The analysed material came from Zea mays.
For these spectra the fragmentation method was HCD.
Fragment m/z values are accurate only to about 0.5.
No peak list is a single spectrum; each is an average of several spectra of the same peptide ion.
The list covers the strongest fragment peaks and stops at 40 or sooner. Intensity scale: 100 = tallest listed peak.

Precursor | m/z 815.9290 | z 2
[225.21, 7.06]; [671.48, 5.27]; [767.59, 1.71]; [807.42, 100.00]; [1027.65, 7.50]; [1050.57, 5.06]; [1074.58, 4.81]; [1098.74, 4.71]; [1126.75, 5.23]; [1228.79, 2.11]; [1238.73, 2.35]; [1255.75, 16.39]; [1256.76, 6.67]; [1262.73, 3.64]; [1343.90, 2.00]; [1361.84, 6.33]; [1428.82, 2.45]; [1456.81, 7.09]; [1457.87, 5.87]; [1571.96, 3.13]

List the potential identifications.
RLSSINLENVESNR
Confidence: high
Lower-ranked matches: none found

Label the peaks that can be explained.
- b6, 671.48
- b7-NH3, 767.59
- precursor-H2O²⁺, 807.42
- b9, 1027.65
- y9, 1074.58
- a10, 1098.74
- b10, 1126.75
- b11-NH3, 1238.73
- b11, 1255.75
- y12, 1361.84
- a13, 1428.82

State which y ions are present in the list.
y9 and y12.

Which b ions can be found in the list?
b6, b9, b10 and b11.

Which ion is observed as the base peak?
The ion precursor-H2O²⁺ accounts for m/z 807.42: the whole peptide after loss of water.